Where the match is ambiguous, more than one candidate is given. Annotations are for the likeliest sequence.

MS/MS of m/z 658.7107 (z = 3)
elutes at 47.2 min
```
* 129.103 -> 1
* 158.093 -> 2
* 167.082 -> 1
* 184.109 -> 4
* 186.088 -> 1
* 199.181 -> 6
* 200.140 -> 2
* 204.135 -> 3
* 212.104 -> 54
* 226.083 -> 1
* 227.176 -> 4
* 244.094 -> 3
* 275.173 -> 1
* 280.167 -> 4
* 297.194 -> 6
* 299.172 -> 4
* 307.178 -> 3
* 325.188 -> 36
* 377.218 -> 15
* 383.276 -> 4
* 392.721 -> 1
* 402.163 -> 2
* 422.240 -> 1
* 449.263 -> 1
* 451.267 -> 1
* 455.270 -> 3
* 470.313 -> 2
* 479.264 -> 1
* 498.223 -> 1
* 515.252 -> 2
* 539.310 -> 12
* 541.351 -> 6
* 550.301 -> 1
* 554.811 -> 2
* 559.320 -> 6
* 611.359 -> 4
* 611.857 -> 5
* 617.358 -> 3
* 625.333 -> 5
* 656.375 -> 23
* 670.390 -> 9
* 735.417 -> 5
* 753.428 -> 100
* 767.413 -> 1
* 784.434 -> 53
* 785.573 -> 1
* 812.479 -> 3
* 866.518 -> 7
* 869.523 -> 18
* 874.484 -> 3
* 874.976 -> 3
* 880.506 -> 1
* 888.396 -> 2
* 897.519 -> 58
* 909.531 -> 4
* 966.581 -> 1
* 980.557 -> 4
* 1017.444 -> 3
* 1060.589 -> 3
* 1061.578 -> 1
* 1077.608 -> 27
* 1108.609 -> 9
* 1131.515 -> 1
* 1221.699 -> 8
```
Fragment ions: 204.135 -> y2+ +GK | 275.173 -> y3+ +A | 559.320 -> y7+ | 280.167 -> y7++ | 656.375 -> y8+ +P | 753.428 -> y9+ +P | 377.218 -> y9++ | 866.518 -> y10+ +L | 980.557 -> y11+ +N | 1077.608 -> y12+ +P | 539.310 -> y12++ | 383.276 -> b3+ +RIL | 470.313 -> b4+ +S | 541.351 -> b5+ +A | 670.390 -> b6+ +E | 784.434 -> b7+ +N | 392.721 -> b7++ | 897.519 -> b8+ +I | 449.263 -> b8++ | 1108.609 -> b10+ +PN | 554.811 -> b10++ | 1221.699 -> b11+ +L | 611.359 -> b11++ | 129.103 -> y1-H2O+ | 1060.589 -> y12-NH3+ | 767.413 -> b7-NH3+ | 869.523 -> a8+ | 184.109 -> internal PN-CO | 199.181 -> internal IL-CO | 212.104 -> internal PN | 226.083 -> internal EN-H2O | 227.176 -> internal IL | 244.094 -> internal EN | 299.172 -> internal GGLA | 325.188 -> internal NIP | 402.163 -> internal SAEN | 422.240 -> internal PNLP | 479.264 -> internal PPGGGL | 611.857 -> b11++ isotope
Ranked matches:
- RILSAENIPNLPPGGGLAGK - 0.99
Mods: none | Molecular formula: C87H148N26O26 | Source protein: Protein phosphatase 1B (PPM1B, O75688) | Observed mass: 1973.110 Da

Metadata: Sample organism: Homo sapiens. Fragmentation: HCD.